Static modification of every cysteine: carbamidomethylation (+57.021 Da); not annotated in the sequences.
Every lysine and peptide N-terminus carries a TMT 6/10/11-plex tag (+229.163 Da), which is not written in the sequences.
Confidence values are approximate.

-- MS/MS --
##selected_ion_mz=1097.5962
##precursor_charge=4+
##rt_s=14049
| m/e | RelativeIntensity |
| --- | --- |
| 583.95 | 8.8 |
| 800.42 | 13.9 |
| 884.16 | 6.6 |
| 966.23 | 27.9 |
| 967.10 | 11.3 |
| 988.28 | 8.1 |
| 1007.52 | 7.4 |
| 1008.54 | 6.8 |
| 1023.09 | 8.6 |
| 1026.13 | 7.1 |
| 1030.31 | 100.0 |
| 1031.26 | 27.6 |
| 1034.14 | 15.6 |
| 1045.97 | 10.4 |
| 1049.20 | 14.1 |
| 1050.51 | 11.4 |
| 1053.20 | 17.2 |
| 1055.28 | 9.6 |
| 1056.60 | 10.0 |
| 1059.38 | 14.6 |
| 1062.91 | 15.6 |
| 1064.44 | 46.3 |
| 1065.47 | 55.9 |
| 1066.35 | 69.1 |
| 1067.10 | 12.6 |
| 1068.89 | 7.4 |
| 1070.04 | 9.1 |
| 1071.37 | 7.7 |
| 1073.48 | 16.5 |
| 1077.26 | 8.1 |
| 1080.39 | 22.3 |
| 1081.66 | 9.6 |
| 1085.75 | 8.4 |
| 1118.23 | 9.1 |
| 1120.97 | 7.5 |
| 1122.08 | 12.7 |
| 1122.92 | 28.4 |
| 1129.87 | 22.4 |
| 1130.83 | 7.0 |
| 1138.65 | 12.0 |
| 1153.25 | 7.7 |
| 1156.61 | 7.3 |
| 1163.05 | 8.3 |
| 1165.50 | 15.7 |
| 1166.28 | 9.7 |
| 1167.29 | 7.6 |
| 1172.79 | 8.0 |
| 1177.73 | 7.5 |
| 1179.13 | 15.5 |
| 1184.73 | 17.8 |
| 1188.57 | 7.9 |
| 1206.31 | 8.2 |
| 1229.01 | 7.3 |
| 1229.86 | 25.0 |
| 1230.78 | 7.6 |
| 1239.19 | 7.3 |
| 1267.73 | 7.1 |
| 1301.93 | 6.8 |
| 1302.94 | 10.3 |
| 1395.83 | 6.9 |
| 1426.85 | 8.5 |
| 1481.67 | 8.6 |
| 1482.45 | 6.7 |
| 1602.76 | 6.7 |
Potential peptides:
1. AAVAASGLNTVLEGDGQFTLLAPTNEAFEKIPAETLNR [90%]
PTMs: only the fixed ones; Formula: C189[13C]8H318N48[15N]2O62; Calculated mass: 4386.3477 Da; Mass error: +1.8 ppm; Bonds covered: 9 of 37; Protein match: Transforming growth factor-beta-induced protein ig-h3 (Tgfbi, D4A8G5); Protein positions: 258-295; Species: Rattus norvegicus
Marked peaks:
800.42 → y7
1007.52 → b19-H2O++
1030.31 → y16++
1064.44 → b20-H2O++
1065.47 → y17++
1068.89 → y27+++
1073.48 → b20++
1085.75 → b10
1122.08 → y18++
1129.87 → b21++
1165.50 → b22++
1179.13 → y19++
1184.73 → b11
1302.94 → y21++
1426.85 → b13
1481.67 → y25++

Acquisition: The sample material stems from Rattus norvegicus. Sample conditions: strain: Han Wistar (RjHan:WI); time: 12 weeks on diet; diet: CDAA and CSAA animals mixed in one TMT plex. Protease: trypsin. Instrument = Orbitrap Fusion Lumos; fragmentation = CID. Fragment m/z values are accurate only to about 0.5.